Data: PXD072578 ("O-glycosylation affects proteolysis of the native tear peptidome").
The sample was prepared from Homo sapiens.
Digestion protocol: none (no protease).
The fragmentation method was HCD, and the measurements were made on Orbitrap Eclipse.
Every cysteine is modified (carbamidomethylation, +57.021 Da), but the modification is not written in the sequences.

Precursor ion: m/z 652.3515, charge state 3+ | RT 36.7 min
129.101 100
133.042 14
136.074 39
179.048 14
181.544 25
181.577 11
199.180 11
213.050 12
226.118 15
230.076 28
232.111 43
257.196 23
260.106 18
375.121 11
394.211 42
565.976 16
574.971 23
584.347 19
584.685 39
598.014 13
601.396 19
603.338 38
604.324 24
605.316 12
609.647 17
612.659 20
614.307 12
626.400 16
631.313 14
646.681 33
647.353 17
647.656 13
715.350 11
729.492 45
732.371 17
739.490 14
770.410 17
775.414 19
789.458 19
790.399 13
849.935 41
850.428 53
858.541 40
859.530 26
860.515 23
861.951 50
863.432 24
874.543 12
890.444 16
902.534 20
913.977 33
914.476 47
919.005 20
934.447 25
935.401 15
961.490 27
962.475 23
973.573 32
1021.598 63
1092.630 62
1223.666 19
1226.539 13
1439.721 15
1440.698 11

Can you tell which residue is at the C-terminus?
Threonine (T).

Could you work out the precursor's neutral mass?
The expression (m/z − 1.00728) × 3 evaluates to 1954.033 Da.

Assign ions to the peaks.
601.396 → y5
729.492 → y6 +K
858.541 → y7 +E
1021.598 → y8 +Y
1092.630 → y9 +A
1223.666 → y10 +M
1439.721 → y12 +DT
849.935 → y14^2 +CV
913.977 → y15^2 +K
609.647 → y15^3
257.196 → b2 +KK
129.101 → b2^2
631.313 → b5 +CVD
732.371 → b6 +T
934.447 → b8 +MA
1226.539 → b10 +YE
861.951 → b14^2
603.338 → y10-H2O^2
614.307 → b5-NH3
715.350 → b6-NH3
646.681 → precursor-NH3^3
232.111 → int. CV-CO
260.106 → int. CV
133.042 → Imm-C(cam)
136.074 → Imm-Y
914.476 → y15^2 M+1

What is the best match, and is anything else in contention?
KKCVDTMAYEKRVLIT 0.99